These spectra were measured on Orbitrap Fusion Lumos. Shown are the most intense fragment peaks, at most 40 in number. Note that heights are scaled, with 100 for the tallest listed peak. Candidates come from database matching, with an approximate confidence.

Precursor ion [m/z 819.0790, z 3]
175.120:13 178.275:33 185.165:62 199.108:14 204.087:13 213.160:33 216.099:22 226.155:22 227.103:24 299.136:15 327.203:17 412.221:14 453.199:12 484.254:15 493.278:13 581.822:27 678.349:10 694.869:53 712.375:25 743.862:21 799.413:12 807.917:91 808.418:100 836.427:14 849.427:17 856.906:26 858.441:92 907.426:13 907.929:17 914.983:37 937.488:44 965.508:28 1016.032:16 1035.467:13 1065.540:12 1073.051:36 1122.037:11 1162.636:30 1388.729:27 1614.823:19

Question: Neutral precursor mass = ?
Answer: 2454.215 Da, where the mass equals 3 times (m/z − 1.00728).

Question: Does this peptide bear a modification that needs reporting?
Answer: Yes: phosphorylation on S18.

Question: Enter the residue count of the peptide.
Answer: Residue count: 21.

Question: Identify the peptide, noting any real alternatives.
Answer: LVNTTITPEPEPKPQPNS[Phospho]REK
Match confidence: very high, 99%

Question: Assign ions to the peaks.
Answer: a2 185.165 | int. TP 199.108 | b2 213.160 | int. NT 216.099 | int. PK 226.155 | int. PE 227.103 | b3 327.203 | int. PEPE 453.199 | y10-H3PO4++ 581.822 | int. PEPEPK 678.349 | y12-H3PO4++ 694.869 | y6-H3PO4 712.375 | y12++ 743.862 | y14-H3PO4++ 807.917 | y14-H3PO4++ isotope 808.418 | y14++ 856.906 | y15-H3PO4++ 858.441 | y15++ 907.426 | y15++ isotope 907.929 | y16-H3PO4++ 914.983 | y8-H3PO4 937.488 | y17-H3PO4++ 965.508 | y18-H3PO4++ 1016.032 | y8 1035.467 | y19-H3PO4++ 1073.051 | y19++ 1122.037 | y10-H3PO4 1162.636 | y12-H3PO4 1388.729 | y14-H3PO4 1614.823

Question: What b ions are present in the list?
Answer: b2 and b3.

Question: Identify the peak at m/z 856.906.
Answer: For m/z 856.906, the assignment is y14++: the last 14 residues (PEPEPKPQPNSREK), charge 2+.